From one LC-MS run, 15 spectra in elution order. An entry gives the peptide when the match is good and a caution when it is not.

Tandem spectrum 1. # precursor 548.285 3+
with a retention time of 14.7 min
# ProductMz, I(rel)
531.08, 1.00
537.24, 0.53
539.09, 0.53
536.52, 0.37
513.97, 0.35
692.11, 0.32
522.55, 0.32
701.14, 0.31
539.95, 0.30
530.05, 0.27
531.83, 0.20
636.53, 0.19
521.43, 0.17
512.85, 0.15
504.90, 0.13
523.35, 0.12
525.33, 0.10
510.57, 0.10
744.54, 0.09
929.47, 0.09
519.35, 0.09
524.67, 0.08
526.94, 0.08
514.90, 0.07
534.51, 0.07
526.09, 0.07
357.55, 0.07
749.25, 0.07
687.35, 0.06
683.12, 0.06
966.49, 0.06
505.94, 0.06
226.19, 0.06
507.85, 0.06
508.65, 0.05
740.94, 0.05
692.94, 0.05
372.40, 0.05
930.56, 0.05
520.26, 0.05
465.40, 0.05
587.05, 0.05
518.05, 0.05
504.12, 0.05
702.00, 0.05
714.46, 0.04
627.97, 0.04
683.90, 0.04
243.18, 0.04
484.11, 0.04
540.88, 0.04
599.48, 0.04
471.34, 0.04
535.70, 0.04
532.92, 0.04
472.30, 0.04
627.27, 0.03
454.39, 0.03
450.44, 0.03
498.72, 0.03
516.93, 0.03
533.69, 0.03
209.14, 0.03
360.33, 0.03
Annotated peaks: y10-18(2+) 513.97, b13(2+) 692.11, y10(2+) 522.55, y13(2+) 701.14, y12(2+) 636.53, y14(3+) 510.57, y7 744.54, y9 929.47, y6 687.35, y9 M+1 930.56, y9(2+) 465.40, y11(2+) 587.05, b6 714.46, b5 599.48, b8(2+) 450.44, y3 360.33
Assignment: NKEVKN[+0.9840]GQGPTEVNK (98%)
Elemental formula: C68H115N21O26; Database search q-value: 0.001; Residues whose order the peaks leave open: G7-Q8, P10-E12, N14-K15

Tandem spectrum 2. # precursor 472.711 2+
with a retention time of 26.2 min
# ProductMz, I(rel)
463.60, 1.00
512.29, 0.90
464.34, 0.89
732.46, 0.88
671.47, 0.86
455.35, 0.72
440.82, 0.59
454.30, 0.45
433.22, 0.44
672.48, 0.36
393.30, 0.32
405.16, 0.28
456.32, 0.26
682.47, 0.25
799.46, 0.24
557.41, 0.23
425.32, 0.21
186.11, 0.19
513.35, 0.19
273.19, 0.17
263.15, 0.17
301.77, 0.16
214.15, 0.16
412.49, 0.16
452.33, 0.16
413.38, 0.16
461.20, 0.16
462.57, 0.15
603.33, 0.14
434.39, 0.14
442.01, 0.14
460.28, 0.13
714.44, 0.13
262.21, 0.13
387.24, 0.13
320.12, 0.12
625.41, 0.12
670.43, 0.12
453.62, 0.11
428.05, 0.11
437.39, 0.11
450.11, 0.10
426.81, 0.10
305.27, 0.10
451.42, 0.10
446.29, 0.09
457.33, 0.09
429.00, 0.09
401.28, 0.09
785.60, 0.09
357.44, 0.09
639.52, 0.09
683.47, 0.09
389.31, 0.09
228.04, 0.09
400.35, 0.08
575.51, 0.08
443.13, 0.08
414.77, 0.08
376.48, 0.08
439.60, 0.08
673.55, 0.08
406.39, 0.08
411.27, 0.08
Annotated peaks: p-18(2+) 463.60, y4 512.29, b4 433.22, y6 682.47, y3 425.32, y4 M+1 513.35, b2 263.15, b4 M+1 434.39, y2 262.21, b3 320.12, y5 625.41, y6 M+1 683.47
Assignment: M[+15.9949]N[+0.9840]GISYSR (99%)
Elemental formula: C38H61N11O15S; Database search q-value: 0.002; Residues whose order the peaks leave open: M1-N2, S7-R8

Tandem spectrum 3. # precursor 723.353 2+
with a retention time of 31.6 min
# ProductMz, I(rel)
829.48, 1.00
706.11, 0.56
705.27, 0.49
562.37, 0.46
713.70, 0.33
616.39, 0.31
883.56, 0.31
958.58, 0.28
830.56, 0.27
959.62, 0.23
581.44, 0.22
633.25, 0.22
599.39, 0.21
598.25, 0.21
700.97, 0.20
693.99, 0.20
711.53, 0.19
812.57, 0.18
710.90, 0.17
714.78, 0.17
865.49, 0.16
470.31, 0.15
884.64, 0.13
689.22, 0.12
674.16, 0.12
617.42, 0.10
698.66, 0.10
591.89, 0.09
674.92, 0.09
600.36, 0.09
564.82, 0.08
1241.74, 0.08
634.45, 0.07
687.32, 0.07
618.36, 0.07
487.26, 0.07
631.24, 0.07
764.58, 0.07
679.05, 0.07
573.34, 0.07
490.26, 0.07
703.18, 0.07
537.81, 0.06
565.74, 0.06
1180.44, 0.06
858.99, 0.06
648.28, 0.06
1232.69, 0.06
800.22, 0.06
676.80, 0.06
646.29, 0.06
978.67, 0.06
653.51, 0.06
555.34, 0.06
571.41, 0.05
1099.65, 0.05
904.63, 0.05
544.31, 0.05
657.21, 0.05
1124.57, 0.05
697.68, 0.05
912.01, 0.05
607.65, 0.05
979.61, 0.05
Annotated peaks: y9 829.48, y6 562.37, p-18(2+) 713.70, b6 616.39, b9 883.56, y10 958.58, y9 M+1 830.56, b6-17 599.39, b6-18 598.25, b8 812.57, b9-18 865.49, b5-17 470.31, b9 M+1 884.64, b6 M+1 617.42, b6-17 M+1 600.36, b5 487.26, y6-18 544.31, b12 1124.57
Assignment: GDSNLEPVAPGSSSK with an M+1 precursor (99%)
Elemental formula: C59H97N17O25; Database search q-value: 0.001; Residues whose order the peaks leave open: G1-L5, P7-V8, P10-S12, S13-K15

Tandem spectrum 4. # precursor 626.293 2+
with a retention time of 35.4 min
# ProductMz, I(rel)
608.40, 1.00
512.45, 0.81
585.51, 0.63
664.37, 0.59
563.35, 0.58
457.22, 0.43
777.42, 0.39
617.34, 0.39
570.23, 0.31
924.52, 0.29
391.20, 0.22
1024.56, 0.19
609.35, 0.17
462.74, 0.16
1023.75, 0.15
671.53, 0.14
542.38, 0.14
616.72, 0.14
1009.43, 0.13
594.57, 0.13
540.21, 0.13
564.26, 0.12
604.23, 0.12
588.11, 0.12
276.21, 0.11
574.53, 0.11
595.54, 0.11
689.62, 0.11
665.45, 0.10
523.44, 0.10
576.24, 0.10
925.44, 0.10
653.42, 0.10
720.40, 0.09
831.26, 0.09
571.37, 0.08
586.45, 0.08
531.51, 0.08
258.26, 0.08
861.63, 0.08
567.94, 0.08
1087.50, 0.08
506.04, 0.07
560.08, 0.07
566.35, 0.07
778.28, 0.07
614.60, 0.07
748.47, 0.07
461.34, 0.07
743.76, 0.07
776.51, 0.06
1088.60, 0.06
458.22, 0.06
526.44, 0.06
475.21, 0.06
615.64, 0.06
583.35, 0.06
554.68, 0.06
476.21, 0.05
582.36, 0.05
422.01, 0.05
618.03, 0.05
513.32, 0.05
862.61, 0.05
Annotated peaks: y9(2+) 512.45, y6 664.37, y5 563.35, b4-18 457.22, y7 777.42, p-18(2+) 617.34, b5-18 570.23, y8 924.52, y3 391.20, y8(2+) 462.74, y9 1023.75, b6-18 671.53, y5 M+1 564.26, y2 276.21, b6 689.62, y6 M+1 665.45, y8 M+1 925.44, b5-18 M+1 571.37, y2-18 258.26, b8 861.63, b10-18 1087.50, y7 M+1 778.28, b4-18 M+1 458.22, b4 475.21, b8 M+1 862.61
Assignment: EVVM[+15.9949]LTGDN[+0.9840]EK (98%)
Elemental formula: C51H86N12O22S; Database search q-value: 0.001; Residues whose order the peaks leave open: E1-V2, G7-D8, E10-K11

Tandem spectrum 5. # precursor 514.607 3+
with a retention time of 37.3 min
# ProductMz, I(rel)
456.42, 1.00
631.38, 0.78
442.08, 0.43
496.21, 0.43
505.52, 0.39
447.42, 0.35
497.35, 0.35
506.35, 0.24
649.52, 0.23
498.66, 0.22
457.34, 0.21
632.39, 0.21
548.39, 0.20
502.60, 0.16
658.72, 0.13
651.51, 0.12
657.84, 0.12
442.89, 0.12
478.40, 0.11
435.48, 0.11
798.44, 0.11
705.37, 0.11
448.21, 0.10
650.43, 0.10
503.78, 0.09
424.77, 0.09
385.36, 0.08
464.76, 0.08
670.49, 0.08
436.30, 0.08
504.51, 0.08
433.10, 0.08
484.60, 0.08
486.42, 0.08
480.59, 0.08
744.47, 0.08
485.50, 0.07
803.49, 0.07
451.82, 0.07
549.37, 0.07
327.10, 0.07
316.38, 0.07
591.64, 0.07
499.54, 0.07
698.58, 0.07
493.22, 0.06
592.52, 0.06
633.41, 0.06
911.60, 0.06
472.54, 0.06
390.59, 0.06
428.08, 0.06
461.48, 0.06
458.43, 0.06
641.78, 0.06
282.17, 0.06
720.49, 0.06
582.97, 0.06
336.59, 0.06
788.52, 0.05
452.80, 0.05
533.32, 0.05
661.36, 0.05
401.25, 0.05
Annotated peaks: b8(2+) 456.42, y6 631.38, y4 447.42, y6 M+1 632.39, b10(2+) 548.39, b6 651.51, y12(2+) 657.84, b7 798.44, b11(3+) 385.36, y7 744.47, b13(2+) 698.58, b8 911.60
Assignment: VKHN[+0.9840]GNFILAGNEK (70%); or VKHNGN[+0.9840]FILAGNEK (30%)
The site of the modification is ambiguous.

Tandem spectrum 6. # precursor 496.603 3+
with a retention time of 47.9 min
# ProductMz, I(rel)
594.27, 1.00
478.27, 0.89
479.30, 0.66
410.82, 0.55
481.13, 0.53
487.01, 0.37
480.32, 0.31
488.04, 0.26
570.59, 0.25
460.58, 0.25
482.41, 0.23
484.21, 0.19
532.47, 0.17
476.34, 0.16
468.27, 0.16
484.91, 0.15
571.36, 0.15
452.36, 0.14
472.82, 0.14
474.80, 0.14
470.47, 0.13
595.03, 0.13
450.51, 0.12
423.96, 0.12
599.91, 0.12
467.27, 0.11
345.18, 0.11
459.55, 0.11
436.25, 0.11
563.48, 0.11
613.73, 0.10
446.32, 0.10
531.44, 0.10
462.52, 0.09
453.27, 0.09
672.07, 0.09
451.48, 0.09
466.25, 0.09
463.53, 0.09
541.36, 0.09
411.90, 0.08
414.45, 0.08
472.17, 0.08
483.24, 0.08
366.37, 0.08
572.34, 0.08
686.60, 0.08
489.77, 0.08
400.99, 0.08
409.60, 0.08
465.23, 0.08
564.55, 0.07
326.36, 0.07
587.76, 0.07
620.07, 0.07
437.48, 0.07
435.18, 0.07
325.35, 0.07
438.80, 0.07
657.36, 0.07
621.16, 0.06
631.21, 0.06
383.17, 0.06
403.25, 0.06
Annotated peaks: y8(2+) 423.96, y5 531.44, y7(2+) 366.37
Assignment: IITN[+0.9840]QADAEAIVTK (20%); or IITNQ[+0.9840]ADAEAIVTK (10%)
The site of the modification is ambiguous.

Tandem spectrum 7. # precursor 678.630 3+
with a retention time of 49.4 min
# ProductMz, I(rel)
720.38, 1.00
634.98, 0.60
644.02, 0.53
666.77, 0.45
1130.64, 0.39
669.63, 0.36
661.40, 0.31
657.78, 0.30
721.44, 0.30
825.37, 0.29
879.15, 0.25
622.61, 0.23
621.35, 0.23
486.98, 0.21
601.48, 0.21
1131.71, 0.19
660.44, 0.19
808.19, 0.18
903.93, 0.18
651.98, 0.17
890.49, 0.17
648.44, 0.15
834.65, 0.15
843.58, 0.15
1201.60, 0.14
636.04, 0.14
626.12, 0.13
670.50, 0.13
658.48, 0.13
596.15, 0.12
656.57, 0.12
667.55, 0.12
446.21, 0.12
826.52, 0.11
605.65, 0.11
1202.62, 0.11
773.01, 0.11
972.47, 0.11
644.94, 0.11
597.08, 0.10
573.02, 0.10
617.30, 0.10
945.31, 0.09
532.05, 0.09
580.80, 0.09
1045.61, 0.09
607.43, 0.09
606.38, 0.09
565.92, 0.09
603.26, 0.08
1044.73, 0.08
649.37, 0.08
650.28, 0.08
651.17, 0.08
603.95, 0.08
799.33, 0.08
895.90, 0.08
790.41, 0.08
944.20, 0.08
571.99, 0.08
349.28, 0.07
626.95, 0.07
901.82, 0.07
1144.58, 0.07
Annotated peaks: y7 720.38, b7-17 661.40, b13(2+) 657.78, y7 M+1 721.44, b8 825.37, b18(2+) 879.15, b6 621.35, b9(2+) 486.98, b12(2+) 601.48, y9 890.49, b17(2+) 843.58, b12 1201.60, b8 M+1 826.52, y12(2+) 605.65, b12 M+1 1202.62, b9 972.47, b11(2+) 573.02, y11(2+) 532.05, y6 606.38, b6-18 603.26, y3 349.28, b11 1144.58
Assignment: EN[-17.0265]GHTVGFM[+15.9949]GDGINDAAAMK (60%)

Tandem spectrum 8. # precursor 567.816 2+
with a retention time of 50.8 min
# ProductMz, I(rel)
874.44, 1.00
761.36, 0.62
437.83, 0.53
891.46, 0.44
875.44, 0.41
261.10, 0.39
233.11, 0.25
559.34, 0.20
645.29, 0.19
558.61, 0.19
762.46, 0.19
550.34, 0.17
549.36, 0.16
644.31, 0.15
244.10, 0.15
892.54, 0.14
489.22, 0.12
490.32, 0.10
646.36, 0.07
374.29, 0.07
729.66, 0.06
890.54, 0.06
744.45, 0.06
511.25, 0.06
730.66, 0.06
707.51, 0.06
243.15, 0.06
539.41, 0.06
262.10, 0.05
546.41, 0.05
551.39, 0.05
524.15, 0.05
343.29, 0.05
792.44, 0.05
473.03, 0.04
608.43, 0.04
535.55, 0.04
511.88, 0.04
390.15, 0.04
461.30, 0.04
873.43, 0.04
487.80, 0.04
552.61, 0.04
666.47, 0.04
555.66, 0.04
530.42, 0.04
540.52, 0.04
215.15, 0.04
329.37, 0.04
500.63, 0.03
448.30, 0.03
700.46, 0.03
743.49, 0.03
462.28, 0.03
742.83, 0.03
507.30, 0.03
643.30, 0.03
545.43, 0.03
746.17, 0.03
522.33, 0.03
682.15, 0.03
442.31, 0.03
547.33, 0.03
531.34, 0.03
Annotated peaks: y8 874.44, y7 761.36, y8(2+) 437.83, b8 891.46, y8 M+1 875.44, b2 261.10, a2 233.11, p-18(2+) 558.61, y7 M+1 762.46, y2 244.10, b8 M+1 892.54, b4 489.22, b3 374.29, b2-18 243.15, b5 546.41, y3 343.29, b7 792.44, a4 461.30, b8-18 873.43, y4 442.31
Assignment: IFIN[+0.9840]GM[+15.9949]VVPK (99%)
Elemental formula: C53H87N11O14S; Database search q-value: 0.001; Residues whose order the peaks leave open: I1-F2, P9-K10

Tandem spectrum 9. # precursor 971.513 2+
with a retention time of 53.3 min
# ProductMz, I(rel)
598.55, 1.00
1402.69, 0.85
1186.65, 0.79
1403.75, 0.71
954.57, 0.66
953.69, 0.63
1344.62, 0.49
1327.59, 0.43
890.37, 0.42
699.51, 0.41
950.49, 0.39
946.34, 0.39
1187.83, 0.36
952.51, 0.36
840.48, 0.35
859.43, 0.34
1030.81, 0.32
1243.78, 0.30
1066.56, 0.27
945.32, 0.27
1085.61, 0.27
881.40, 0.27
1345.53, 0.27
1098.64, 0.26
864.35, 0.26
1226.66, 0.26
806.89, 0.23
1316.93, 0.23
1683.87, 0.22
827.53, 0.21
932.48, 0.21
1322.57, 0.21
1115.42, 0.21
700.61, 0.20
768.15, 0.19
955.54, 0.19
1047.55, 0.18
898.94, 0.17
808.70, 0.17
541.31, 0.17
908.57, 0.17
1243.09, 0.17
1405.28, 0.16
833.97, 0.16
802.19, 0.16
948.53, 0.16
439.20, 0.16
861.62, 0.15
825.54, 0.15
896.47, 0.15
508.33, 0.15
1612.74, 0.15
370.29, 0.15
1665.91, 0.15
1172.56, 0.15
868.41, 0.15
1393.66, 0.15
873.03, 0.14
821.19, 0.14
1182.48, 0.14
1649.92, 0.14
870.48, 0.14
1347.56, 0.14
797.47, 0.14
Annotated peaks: no ion series assigned
Assignment: not identified

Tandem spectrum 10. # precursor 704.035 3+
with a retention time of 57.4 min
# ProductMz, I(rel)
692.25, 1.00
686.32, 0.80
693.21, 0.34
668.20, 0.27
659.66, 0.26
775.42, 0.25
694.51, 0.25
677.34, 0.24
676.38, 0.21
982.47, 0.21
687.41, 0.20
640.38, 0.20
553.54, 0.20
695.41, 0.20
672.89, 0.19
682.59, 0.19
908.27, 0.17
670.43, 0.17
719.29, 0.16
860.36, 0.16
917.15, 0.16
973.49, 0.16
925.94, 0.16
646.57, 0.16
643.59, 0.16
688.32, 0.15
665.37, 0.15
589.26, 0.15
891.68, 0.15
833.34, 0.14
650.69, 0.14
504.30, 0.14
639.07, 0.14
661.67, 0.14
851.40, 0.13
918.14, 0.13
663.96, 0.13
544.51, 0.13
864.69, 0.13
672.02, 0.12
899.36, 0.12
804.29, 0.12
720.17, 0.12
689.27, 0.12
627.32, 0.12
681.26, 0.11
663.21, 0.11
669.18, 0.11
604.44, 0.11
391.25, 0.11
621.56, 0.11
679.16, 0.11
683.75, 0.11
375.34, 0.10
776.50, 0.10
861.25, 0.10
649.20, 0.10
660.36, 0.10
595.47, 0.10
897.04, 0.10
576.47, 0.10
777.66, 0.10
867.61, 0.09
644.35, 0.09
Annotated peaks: y12(2+) 668.20, b7 775.42, b6 676.38, b18(2+) or y18-18(2+) 982.47, b10(2+) 553.54, y6 719.29, b16(2+) 860.36, b17(2+) 917.15, y7 833.34, y4 504.30, y11(2+) 604.44, y3 391.25, b3 375.34, b7 M+1 776.50
Assignment: KFVSTLVQDSN[+0.9840]GNSQLIMK (70%); or KFVSTLVQDSNGN[+0.9840]SQLIMK (20%)
The site of the modification is ambiguous.

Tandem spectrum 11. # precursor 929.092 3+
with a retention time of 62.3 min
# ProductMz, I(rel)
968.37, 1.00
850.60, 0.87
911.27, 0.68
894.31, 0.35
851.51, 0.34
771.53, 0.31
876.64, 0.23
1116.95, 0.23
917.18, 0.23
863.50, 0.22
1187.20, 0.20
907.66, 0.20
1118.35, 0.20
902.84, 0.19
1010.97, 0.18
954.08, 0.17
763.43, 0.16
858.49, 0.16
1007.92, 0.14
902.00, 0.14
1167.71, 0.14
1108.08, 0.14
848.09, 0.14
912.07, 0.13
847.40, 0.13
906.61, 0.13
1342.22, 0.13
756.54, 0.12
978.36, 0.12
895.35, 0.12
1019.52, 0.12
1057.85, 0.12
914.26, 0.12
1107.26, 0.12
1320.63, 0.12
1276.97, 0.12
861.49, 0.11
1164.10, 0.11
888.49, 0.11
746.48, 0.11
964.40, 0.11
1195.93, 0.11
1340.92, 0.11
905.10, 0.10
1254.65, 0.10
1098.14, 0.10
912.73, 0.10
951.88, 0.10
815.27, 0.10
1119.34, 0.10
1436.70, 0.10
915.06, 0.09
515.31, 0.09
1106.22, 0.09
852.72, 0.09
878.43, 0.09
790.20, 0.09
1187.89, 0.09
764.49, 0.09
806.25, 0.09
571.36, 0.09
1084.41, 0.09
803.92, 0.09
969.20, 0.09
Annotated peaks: b18(2+) 968.37, b17(2+) 911.27, b8 771.53, b9 858.49, y18(2+) 1007.92, y21(2+) 1167.71, b16(2+) 847.40, y19(2+) 1057.85, b13 1320.63, y9 or y17(2+) 964.40, y22(2+) 1195.93
Assignment: ALPIGGYVSM[+15.9949]EGEDEEQISPNSFGN[+0.9840]K (40%); or ALPIGGYVSM[+15.9949]EGEDEEQISPN[+0.9840]SFGNK (20%); or ALPIGGYVSM[+15.9949]EGEDEEQ[+0.9840]ISPNSFGNK (15%)
The site of the modification is ambiguous.

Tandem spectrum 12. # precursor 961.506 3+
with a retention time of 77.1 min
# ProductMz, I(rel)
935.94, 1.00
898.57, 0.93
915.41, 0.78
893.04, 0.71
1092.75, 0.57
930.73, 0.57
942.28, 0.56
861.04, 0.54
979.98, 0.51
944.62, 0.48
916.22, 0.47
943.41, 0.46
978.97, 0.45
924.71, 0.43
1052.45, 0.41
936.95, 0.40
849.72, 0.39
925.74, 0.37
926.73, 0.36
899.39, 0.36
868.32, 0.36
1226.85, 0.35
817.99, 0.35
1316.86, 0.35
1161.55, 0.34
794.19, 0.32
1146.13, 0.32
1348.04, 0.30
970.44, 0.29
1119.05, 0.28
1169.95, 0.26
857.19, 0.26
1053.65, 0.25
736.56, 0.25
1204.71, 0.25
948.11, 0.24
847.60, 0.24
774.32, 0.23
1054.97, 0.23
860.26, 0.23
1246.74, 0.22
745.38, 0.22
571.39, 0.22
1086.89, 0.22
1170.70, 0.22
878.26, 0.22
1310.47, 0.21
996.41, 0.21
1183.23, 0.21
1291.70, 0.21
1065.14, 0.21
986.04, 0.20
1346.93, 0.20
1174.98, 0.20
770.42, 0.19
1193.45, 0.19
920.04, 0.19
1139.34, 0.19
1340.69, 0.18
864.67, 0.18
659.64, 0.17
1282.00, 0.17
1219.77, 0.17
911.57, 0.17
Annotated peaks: b17(2+) 915.41, b18(2+) 978.97, b23(2+) 1226.85, b12 1316.86, b15(2+) 794.19, b22(2+) 1169.95, b5 571.39, b7 770.42
Assignment: MNILVQASQSMLAQANQQPQ[+0.9840]GVLQLLG with an M+1 precursor (15%); or MNILVQASQSMLAQAN[+0.9840]QQPQGVLQLLG with an M+1 precursor (10%); or MNILVQASQSMLAQANQQPQGVLQLLG with an M+2 precursor (10%); or MNILVQASQ[+0.9840]SMLAQANQQPQGVLQLLG with an M+1 precursor (10%)
Either deamidation, or the instrument picked a heavier isotope.

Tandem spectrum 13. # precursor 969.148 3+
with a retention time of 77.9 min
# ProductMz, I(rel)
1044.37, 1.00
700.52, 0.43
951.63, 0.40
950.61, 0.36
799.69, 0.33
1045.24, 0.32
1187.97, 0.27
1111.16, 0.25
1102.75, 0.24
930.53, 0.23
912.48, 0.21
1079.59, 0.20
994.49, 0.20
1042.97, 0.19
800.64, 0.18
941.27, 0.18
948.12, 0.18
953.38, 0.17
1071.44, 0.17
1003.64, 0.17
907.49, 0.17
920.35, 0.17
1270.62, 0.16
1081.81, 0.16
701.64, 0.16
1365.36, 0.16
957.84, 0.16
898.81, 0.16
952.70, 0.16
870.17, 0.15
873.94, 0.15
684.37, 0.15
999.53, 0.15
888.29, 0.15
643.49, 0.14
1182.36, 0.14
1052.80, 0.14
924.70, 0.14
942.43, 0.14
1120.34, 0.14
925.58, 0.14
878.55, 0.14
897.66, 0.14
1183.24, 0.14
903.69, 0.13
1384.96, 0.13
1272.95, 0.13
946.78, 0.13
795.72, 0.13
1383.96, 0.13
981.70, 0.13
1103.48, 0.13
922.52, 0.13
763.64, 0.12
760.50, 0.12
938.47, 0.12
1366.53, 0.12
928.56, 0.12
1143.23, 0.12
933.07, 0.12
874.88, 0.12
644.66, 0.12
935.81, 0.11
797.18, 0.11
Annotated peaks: b19-18(2+) 1044.37, y6 700.52, y7 799.69, b22(2+) 1187.97, b20(2+) 1102.75, y7 M+1 800.64, b18(2+) 1003.64, b11 1270.62, y6 M+1 701.64, b25(2+) 1365.36, y8 898.81, b15(2+) 873.94, y9 999.53, y5 643.49
Assignment: YSNSFNDDDLVIAEYSATVVGLEILR with an M+2 precursor (85%)
Elemental formula: C129H199N31O45; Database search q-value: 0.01; Residues whose order the peaks leave open: Y1-V11, I12-Y15, S16-A17, E23-L25

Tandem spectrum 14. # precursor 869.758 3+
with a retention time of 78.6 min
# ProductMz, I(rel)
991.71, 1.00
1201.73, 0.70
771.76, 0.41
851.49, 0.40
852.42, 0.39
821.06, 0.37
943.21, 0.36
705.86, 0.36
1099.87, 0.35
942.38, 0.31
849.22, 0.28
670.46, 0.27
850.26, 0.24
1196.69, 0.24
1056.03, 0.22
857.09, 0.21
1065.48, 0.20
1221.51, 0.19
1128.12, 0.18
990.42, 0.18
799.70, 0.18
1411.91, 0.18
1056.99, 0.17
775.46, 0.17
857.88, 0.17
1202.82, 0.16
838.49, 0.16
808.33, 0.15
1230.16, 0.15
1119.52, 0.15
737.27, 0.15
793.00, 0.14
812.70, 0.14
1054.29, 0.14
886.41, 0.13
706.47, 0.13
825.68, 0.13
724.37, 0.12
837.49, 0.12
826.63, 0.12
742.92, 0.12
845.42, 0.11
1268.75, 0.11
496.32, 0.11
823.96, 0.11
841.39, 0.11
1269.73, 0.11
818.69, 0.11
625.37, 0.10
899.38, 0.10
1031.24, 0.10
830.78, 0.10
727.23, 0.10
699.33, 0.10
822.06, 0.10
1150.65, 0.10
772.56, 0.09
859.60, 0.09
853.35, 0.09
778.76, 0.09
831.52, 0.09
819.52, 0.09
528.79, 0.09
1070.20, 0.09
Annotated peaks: b19(2+) 991.71, b23(2+) 1201.73, b15(2+) 771.76, b16(2+) 821.06, b14(2+) 705.86, b21(2+) 1099.87, b18(2+) 942.38, b13(2+) 670.46, y11 1196.69, b20(2+) 1056.03, y10 1065.48, b22(2+) 1128.12, b8-18 838.49, b24(2+) 1230.16, y7 724.37, y8 837.49, b12 1268.75, y5 496.32, b12 M+1 1269.73, y6 625.37, b7 727.23
Assignment: LVVNGEDEEVALAAMVELVESGFGE with an M+1 precursor (90%)
Elemental formula: C113H180N26O42S; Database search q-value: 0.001; Residues whose order the peaks leave open: L1-D7, E8-L12

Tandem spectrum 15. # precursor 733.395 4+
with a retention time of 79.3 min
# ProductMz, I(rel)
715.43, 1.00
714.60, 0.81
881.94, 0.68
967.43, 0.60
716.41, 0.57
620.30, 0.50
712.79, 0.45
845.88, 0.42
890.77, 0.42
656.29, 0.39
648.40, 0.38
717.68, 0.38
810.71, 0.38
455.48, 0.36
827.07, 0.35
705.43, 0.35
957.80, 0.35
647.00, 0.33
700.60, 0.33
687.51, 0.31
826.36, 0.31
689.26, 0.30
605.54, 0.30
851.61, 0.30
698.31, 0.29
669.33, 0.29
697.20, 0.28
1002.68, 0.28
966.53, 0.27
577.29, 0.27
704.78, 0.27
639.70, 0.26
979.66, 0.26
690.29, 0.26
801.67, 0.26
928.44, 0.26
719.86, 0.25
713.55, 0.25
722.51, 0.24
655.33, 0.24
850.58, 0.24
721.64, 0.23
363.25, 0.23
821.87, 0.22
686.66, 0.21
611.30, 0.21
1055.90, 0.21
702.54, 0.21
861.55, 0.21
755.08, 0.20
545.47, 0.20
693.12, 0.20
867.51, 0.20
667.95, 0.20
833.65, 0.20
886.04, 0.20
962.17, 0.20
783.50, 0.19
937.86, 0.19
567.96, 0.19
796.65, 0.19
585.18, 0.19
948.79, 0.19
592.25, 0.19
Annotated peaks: y17(2+) or b18-18(2+) 881.94, b15(2+) 712.79, y16(2+) 845.88, b14(2+) 656.29, y6 648.40, y15(2+) 810.71, b14-18(2+) 647.00, b17(2+) 826.36, y19(2+) 966.53, y5 577.29, y9 979.66, y8 850.58, y3 363.25, y18(2+) 937.86
Assignment: ISNDVIATIAGLAALEVEGIETTATLTDK with an M+1 precursor (80%); or ISN[+0.9840]DVIATIAGLAALEVEGIETTATLTDK (10%)
Either deamidation, or the instrument picked a heavier isotope.

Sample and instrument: organism=Clostridioides difficile 050-P50-2011. Sample details: material: cells (cytoplasmic proteome); genotype: wild type; treatment: low iron; dose: 0.2 µM iron; time: exponential growth phase; medium: Clostridium difficile minimal medium (CDMM). Proteolytic enzyme: trypsin. Fragmentation was carried out by CID, with LTQ Orbitrap Elite as the instrument. Fragment tolerance: 0.5 m/z.